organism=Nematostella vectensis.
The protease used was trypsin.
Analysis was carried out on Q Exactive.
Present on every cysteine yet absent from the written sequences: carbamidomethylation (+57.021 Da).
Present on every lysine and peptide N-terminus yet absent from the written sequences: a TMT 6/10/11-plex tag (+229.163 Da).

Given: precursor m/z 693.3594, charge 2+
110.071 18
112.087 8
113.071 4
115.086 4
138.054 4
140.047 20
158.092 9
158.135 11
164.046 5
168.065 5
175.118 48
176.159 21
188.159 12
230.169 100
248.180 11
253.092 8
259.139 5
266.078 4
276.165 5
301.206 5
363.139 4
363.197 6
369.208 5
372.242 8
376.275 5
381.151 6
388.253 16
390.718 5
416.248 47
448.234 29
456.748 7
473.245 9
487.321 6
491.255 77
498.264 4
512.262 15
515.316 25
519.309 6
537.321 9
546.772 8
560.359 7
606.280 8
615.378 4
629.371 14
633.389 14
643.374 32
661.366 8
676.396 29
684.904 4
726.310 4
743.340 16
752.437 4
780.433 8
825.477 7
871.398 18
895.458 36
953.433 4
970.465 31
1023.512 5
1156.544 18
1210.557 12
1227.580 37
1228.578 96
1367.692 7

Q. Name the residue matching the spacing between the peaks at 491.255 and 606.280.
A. Gap: 115.025 | Match: aspartate (D) | Residue mass: 115.027

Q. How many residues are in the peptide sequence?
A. 9 amino acid residues.

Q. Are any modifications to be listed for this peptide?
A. None.

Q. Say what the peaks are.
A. y1 +R 175.118 | y2 +T 276.165 | y3 +S 363.197 | y4 +Q 491.255 | y5 +D 606.280 | y6 +H 743.340 | y7 +Q 871.398 | y8 +V 970.465 | b1 +W 416.248 | b2 +V 515.316 | b3 +Q 643.374 | b4 +H 780.433 | b4++ 390.718 | b5 +D 895.458 | b5++ 448.234 | b6 +Q 1023.512 | b6++ 512.262 | y1-NH3 158.092 | y2-NH3 259.139 | y4-H2O 473.245 | y6-NH3 726.310 | y8-NH3 953.433 | b7-H2O++ 546.772 | a1 388.253 | a2 487.321 | a3 615.378 | a4 752.437 | internal HD 253.092 | internal QHD 381.151 | imm. H 110.071 | imm. R-NH3 112.087 | cleaved tag 230.169

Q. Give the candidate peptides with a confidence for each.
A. WVQHDQSTR
ID confidence: high

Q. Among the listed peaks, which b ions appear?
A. b1, b2, b3, b4, b5 and b6.